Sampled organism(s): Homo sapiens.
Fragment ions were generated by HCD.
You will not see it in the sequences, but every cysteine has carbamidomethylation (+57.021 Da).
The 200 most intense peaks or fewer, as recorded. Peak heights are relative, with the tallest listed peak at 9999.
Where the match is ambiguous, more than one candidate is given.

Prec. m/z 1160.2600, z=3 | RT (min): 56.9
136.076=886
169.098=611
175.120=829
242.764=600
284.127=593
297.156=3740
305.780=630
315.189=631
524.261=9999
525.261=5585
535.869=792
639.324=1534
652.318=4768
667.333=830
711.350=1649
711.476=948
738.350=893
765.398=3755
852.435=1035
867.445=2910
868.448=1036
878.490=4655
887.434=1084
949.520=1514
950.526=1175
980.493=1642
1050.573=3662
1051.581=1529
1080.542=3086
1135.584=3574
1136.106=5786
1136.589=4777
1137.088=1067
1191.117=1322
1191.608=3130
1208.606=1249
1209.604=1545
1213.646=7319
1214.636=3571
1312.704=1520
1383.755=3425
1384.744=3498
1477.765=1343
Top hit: LDPAQWGVNVQPYSGSPANLAVYTALLQPHDR at M+1 85%
Modified residues: none
Monoisotopic mass: 3476.7477 Da
Protein match: Serine hydroxymethyltransferase, mitochondrial (SHMT2, P34897)
Species: Homo sapiens
Precursor neutral mass: 3477.758 Da (M+1 peak)
Order not shown by the fragments: L1-W6, G7-V8, N9-V10, P12-L20, P29-D31
Labelled peaks:
| m/z | ion |
|---|---|
| 136.076 | Y immonium |
| 169.098 | internal PA |
| 175.120 | y1 |
| 284.127 | internal DPA |
| 297.156 | internal PAQ |
| 524.261 | y4 |
| 525.261 | y4 iso1 |
| 639.324 | internal PAQWGV |
| 652.318 | y5 |
| 711.350 | b6 |
| 765.398 | y6 |
| 867.445 | b8 |
| 868.448 | b8 iso1 |
| 878.490 | y7 |
| 949.520 | y8 |
| 950.526 | y8 iso1 |
| 1050.573 | y9 |
| 1051.581 | y9 iso1 |
| 1080.542 | b10 |
| 1135.584 | y21²⁺ |
| 1191.117 | y22-NH3²⁺ |
| 1191.608 | b11-NH3 |
| 1208.606 | b11 |
| 1209.604 | b11 iso1 |
| 1213.646 | y10 |
| 1312.704 | y11 |
| 1383.755 | y12 |